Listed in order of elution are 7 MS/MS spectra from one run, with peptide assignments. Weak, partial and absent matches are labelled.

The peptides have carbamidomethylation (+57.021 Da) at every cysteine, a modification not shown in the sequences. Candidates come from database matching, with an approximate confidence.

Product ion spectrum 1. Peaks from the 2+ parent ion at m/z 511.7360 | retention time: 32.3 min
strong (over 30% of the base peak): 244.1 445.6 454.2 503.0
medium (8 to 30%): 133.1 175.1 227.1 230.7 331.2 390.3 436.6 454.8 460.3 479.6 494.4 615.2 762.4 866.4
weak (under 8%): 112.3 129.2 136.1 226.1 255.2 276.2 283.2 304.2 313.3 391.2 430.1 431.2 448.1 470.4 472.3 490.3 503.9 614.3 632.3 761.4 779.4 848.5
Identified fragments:
* 175.1 = y1 +R
* 331.2 = y2 +R
* 460.3 = y3 +E
* 632.3 = y5 +GD
* 779.4 = y6 +F
* 390.3 = y6^2
* 454.2 = y7^2 +Q
* 244.1 = b2 +DQ
* 448.1 = b4 +FG
* 848.5 = b7 +DER
* 313.3 = y2-H2O
* 614.3 = y5-H2O
* 615.2 = y5-NH3
* 761.4 = y6-H2O
* 762.4 = y6-NH3
* 226.1 = b2-H2O
* 227.1 = b2-NH3
* 430.1 = b4-H2O
* 503.0 = prec-H2O^2
Candidate sequences:
* DQFGDERR (very strong, 99%)
PTMs: none

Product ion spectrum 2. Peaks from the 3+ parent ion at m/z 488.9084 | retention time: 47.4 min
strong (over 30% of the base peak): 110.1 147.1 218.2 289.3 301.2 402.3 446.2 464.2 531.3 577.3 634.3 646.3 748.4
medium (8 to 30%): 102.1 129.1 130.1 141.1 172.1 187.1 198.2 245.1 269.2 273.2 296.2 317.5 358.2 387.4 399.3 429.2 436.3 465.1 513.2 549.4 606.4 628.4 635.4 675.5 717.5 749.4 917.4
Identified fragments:
* 147.1 = y1 +K
* 218.2 = y2 +A
* 289.3 = y3 +A
* 402.3 = y4 +I
* 531.3 = y5 +E
* 646.3 = y6 +D
* 717.5 = y7 +A
* 301.2 = b2 +HY
* 464.2 = b3 +Y
* 577.3 = b4 +L
* 634.3 = b5 +G
* 748.4 = b6 +N
* 130.1 = y1-NH3
* 513.2 = y5-H2O
* 446.2 = b3-H2O
* 273.2 = a2
* 549.4 = a4
* 110.1 = H immonium
* 465.1 = b3+i
* 635.4 = b5+i
* 749.4 = b6+i
Candidate sequences:
* HYYLGNADEIAAK (very strong, 99%)
PTMs: none

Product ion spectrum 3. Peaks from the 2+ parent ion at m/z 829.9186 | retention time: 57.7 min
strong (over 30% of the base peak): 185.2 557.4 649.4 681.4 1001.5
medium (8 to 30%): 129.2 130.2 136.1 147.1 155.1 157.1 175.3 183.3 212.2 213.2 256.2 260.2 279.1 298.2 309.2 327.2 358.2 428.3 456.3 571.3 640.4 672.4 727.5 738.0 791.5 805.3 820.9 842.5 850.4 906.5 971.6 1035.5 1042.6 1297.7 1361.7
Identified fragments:
* 147.1 = y1 +K
* 260.2 = y2 +I
* 557.4 = y5 +PAE
* 791.5 = y7 +SM[+15.9949]
* 906.5 = y8 +D
* 1035.5 = y9 +E
* 1361.7 = y13
* 681.4 = y13^2
* 738.0 = y14^2 +L
* 185.2 = b2 +LA
* 298.2 = b3 +L
* 129.2 = y1-H2O
* 672.4 = y13-H2O^2
* 850.4 = b9-H2O
* 157.1 = a2
* 820.9 = prec-H2O^2
Candidate sequences:
* LALPGTAEDSM[+15.9949]PAEIK (very strong, 99%)
PTMs: oxidation on M11

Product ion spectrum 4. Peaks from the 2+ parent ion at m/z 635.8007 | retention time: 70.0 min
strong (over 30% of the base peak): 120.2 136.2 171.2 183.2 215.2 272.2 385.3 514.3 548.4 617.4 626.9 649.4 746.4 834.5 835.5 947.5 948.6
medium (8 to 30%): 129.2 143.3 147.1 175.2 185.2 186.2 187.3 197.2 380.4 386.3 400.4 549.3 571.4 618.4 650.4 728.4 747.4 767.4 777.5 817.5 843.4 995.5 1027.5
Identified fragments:
* 147.1 = y1 +K
* 767.4 = y7
* 995.5 = y9 +DL
* 129.2 = y1-H2O
* 626.9 = prec-H2O^2
* 120.2 = F immonium
Candidate sequences:
* QFDLDEAFSAK (strong, 90%)
PTMs: none

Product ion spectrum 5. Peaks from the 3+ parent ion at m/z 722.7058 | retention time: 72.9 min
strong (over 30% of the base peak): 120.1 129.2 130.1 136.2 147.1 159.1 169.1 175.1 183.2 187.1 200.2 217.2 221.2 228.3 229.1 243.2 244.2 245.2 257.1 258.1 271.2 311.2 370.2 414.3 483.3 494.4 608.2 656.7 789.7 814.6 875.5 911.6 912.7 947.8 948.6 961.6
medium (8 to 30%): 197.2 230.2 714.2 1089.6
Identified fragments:
* 147.1 = y1 +K
* 494.4 = y4 +PHI
* 1089.6 = y9
* 789.7 = y13^2
* 911.6 = y15^2 +PF
* 608.2 = y15^3
* 187.1 = b2 +GE
* 129.2 = y1-H2O
* 875.5 = y7-H2O
* 159.1 = a2
* 120.1 = F immonium
* 136.2 = Y immonium
Candidate sequences:
* GEASPFVM[+15.9949]ELPVYHVPHIK (strong, 90%)
PTMs: oxidation on M8

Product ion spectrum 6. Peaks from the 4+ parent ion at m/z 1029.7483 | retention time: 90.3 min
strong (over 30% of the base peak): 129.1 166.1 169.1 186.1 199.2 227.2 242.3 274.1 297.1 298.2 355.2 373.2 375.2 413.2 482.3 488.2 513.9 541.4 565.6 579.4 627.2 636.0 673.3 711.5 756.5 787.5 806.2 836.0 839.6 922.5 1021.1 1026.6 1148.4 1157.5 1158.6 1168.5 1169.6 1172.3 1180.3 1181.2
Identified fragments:
* 922.5 = y8
* 1180.3 = y21^2
* 274.1 = b3 +TGD
* 373.2 = b4 +V
* 488.2 = b5 +D
* 673.3 = b7 +GK
* 1026.6 = b12
* 513.9 = b12^2
* 1157.5 = b13 +M
* 579.4 = b13^2
* 636.0 = b14^2 +L
* 756.5 = b16^2 +LQ
* 806.2 = b17^2 +V
* 355.2 = b4-H2O
* 1158.6 = b13+i
Candidate sequences:
* TGDVDGKPAAGGMLLQVM[+15.9949]PAQNAQAEDFDHLAM[+15.9949]LTETIK (strong, 90%)
PTMs: oxidation on M18 and oxidation on M33

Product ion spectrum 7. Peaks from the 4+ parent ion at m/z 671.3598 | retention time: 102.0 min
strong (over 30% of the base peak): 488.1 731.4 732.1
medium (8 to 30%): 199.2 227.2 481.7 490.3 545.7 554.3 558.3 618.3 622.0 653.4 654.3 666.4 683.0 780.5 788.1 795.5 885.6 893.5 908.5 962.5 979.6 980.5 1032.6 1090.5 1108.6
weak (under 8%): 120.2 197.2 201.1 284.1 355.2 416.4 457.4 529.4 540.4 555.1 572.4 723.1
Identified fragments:
* 416.4 = y3 +IQR
* 529.4 = y4 +L
* 666.4 = y5 +H
* 795.5 = y6 +E
* 908.5 = y7 +I
* 979.6 = y8 +A
* 490.3 = y8^2
* 554.3 = y9^2 +Q
* 618.3 = y11^2 +GA
* 683.0 = y12^2 +E
* 731.4 = y13^2 +P
* 488.1 = y13^3
* 788.1 = y14^2 +L
* 201.1 = b2 +AE
* 780.5 = b7
* 893.5 = b8 +L
* 1108.6 = b10 +SQ
* 284.1 = b3-H2O
* 1090.5 = b10-H2O
* 962.5 = b9-H2O or y8-NH3
Candidate sequences:
* AETIHLDLSQLPEGAQAIEHLIQR (weak, 50%)
* AETIHLDLSQLPEGAQAIEHIIQR (weak, 50%)
The I/L forms fit the peaks equally well.

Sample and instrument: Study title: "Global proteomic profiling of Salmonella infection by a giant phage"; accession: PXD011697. Sample conditions: organism: Salmonella enterica serovar Typhimurium; material: cells; medium: M9CA medium with glucose. The digest was prepared with trypsin. The instrument used was Orbitrap Fusion Lumos. Fragment tolerance: 0.5 m/z.